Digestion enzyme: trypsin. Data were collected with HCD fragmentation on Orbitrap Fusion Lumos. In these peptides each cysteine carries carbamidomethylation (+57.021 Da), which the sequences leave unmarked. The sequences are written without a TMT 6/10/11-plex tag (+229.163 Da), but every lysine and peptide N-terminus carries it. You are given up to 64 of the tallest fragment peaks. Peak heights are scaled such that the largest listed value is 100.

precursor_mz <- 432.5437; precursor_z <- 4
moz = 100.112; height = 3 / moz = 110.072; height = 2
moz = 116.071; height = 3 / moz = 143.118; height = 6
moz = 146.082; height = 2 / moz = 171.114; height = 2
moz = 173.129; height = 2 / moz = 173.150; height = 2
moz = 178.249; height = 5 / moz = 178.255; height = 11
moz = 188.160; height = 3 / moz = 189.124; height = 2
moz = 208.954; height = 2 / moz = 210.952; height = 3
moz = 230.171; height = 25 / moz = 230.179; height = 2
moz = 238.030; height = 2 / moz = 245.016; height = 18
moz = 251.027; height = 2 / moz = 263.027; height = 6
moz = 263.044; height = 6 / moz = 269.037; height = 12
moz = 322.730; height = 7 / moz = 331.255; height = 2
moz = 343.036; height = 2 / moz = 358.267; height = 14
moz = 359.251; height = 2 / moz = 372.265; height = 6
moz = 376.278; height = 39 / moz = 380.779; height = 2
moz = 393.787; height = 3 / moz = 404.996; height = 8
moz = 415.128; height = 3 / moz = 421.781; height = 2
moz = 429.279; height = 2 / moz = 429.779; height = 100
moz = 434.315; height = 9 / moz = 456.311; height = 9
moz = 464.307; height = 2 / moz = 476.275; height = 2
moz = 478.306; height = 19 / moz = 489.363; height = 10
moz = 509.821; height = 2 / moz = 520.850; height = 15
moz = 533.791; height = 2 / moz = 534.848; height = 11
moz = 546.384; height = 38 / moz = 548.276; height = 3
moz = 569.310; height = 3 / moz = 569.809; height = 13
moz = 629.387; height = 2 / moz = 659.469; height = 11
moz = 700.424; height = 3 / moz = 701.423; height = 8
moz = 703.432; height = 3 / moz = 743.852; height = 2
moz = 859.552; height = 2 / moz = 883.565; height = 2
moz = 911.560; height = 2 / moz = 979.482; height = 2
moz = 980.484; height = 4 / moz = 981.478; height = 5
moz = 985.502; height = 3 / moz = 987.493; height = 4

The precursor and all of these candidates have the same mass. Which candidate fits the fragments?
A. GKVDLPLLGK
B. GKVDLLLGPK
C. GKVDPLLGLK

Answer: C
The matched b and y ions number 7 for A, 4 for B and 9 for C.

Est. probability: 0.99
Ion assignments: 429.779 = b4++, 376.278 = y1, 546.384 = y3, 230.171 = whole tag, 478.306 = b5++, 358.267 = y1-H2O, 659.469 = y4, 534.848 = b6++, 489.363 = y2, 322.730 = b2++, 143.118 = LG-CO internal, 372.265 = b3++, 171.114 = LG internal, 359.251 = y1-NH3